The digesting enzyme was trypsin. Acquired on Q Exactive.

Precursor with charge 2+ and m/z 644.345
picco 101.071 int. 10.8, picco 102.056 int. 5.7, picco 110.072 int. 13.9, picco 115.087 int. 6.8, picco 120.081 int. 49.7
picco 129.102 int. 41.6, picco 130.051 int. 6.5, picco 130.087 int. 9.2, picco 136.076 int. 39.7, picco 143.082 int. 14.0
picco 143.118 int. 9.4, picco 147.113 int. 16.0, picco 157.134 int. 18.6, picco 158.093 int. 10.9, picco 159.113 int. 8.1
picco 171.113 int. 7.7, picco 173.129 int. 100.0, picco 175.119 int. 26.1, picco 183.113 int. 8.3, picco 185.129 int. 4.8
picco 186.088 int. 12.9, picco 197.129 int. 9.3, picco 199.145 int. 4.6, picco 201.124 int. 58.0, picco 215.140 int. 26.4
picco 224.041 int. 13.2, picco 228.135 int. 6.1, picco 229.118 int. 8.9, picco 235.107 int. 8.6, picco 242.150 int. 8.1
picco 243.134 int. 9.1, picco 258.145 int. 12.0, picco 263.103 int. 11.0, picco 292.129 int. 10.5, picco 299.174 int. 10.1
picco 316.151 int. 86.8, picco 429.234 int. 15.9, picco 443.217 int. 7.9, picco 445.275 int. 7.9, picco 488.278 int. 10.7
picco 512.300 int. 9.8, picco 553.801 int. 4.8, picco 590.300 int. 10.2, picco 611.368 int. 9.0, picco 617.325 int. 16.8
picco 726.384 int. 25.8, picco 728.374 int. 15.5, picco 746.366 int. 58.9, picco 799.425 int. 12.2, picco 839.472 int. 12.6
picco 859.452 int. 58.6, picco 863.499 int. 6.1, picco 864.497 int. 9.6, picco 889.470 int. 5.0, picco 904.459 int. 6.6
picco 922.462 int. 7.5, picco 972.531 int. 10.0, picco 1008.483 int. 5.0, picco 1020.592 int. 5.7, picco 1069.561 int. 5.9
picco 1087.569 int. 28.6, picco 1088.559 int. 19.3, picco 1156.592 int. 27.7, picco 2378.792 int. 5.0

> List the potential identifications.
{"SLDLLEEAIER": "confident"}

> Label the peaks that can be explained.
a2 (173.129) | b3 (316.151) | y6 (746.366) | y7 (859.452) | b2 (201.124) | y9 (1087.569) | LE-CO internal (215.140) | y1 (175.119) | AI-CO internal (157.134) | y5 (617.325) | b4 (429.234) | y1-NH3 (158.093) | y4 (488.278) | y8 (972.531) | LE internal (243.134) | LD internal (229.118) | b2-H2O (183.113) | y9-H2O (1069.561) | E immonium (102.056) | AI internal (185.129)

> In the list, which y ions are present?
y1, y4, y5, y6, y7, y8 and y9.

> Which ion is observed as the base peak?
The peak at m/z 173.129 belongs to a2, i.e. the first 2 residues (SL), charge 1+, minus CO.

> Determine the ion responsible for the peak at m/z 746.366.
Ion: y6. m/z: 746.366. Corresponds to the last 6 residues (EEAIER), charge 1+.

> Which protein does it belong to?
Aspartate aminotransferase (aspB, P53001), residues 374 to 384.